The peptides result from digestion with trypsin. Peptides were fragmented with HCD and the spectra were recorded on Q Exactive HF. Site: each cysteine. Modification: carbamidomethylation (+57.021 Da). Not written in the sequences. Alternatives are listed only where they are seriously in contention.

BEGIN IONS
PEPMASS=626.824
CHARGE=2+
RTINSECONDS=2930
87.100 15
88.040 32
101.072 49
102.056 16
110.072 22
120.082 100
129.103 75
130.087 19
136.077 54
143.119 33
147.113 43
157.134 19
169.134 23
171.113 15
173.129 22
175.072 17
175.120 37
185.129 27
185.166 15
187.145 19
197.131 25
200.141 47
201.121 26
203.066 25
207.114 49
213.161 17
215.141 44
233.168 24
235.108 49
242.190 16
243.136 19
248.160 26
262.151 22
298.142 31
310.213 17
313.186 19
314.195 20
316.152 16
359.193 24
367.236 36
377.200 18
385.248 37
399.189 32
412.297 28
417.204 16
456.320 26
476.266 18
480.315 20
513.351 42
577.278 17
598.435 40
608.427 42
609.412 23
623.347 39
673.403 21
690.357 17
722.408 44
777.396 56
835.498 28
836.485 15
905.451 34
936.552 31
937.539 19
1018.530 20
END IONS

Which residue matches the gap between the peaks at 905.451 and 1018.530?
The gap equals 113.079 and corresponds to leucine or isoleucine (L/I), which has a residue mass of 113.084.

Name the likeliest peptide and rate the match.
SFLQSLECLR - 99%

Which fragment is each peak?
101.072 -> immonium Q | 102.056 -> immonium E | 120.082 -> immonium F | 175.120 -> y1 | 207.114 -> a2 | 235.108 -> b2 | 577.278 -> y4 | 690.357 -> y5 | 777.396 -> y6 | 905.451 -> y7 | 1018.530 -> y8

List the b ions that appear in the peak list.
b2.

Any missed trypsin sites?
Count: 0.